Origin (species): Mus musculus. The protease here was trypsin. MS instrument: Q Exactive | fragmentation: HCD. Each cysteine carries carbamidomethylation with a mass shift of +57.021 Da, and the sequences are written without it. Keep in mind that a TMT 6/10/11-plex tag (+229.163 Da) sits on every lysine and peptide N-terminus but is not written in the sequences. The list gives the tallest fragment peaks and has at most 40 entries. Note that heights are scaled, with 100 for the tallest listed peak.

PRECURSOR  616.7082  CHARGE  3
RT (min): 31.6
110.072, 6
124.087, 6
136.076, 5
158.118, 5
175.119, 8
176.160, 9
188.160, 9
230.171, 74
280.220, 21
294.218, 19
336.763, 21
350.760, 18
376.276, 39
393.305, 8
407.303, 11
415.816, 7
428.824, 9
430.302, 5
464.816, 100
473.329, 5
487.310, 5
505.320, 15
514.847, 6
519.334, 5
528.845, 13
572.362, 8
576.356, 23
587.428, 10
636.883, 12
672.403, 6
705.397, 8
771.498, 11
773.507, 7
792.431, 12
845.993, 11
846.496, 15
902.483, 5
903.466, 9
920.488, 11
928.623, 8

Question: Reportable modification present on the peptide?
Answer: None.

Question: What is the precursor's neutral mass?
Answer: Subtract 1.00728 from the m/z and multiply the result by 3: 1847.103 Da.

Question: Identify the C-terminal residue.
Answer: Lysine, i.e. K.

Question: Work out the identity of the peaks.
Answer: 376.276 [y1]; 505.320 [y2]; 576.356 [y3]; 705.397 [y4]; 792.431 [y5]; 920.488 [y6]; 587.428 [b1]; 294.218 [b1^2]; 350.760 [b2^2]; 407.303 [b3^2]; 928.623 [b4]; 464.816 [b4^2]; 528.845 [b5^2]; 572.362 [b6^2]; 636.883 [b7^2]; 672.403 [b8^2]; 487.310 [y2-18]; 902.483 [y6-18]; 903.466 [y6-17]; 230.171 [cleaved tag]

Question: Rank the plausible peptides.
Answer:
  KILDQSEAEK - firm

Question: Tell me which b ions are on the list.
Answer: b1, b2, b3, b4, b5, b6, b7 and b8.

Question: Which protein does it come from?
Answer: Major vault protein (Mvp, Q9EQK5), residues 692 to 701.

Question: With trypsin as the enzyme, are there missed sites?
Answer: 1 missed, following K1.

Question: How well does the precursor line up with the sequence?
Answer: The computed m/z is 616.7064; the error is therefore +3.0 ppm.